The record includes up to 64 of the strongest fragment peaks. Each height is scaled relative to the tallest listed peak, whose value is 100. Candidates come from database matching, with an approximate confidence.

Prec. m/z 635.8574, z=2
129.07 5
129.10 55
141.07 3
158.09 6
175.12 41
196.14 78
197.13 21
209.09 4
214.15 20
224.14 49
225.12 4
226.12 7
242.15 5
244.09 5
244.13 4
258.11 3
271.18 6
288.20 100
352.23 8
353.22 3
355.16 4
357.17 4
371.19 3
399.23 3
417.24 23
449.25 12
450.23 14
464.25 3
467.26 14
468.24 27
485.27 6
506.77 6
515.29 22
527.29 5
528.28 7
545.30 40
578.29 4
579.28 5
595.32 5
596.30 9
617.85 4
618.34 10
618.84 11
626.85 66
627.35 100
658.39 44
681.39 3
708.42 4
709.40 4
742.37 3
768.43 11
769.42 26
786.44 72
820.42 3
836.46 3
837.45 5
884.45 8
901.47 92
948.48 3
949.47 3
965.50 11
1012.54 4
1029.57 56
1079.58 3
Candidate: QLKDQLQEIR [99%]
Formula: C54H95N17O18; Theoretical neutral mass: 1269.7041 Da; Error: -3.0 ppm; Protein: Ras association domain-containing protein 8 (RASSF8, Q8NHQ8); Taxon: Homo sapiens; Observed mass: 1269.700 Da
Ions assigned: 158.09 y1-NH3, 175.12 y1, 214.15 a2, 224.14 b2-H2O, 225.12 b2-NH3, 242.15 b2, 244.09 DQ internal, 244.13 KD internal, 258.11 QE internal, 271.18 y2-NH3, 288.20 y2, 352.23 b3-H2O, 353.22 b3-NH3, 357.17 DQL internal, 371.19 LQE internal, 399.23 y3-H2O, 417.24 y3, 467.26 b4-H2O, 468.24 b4-NH3, 485.27 b4, 506.77 y8-NH3²⁺, 515.29 y8²⁺, 527.29 y4-H2O, 528.28 y4-NH3, 545.30 y4, 595.32 b5-H2O, 596.30 b5-NH3, 626.85 precursor-H2O²⁺, 627.35 precursor-H2O²⁺ isotope, 658.39 y5, 768.43 y6-H2O, 769.42 y6-NH3, 786.44 y6, 836.46 b7-H2O, 884.45 y7-NH3, 901.47 y7, 965.50 b8-H2O, 1012.54 y8-NH3, 1029.57 y8

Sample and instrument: Material from Homo sapiens was analysed. Digested with trypsin. The fragments were produced by HCD.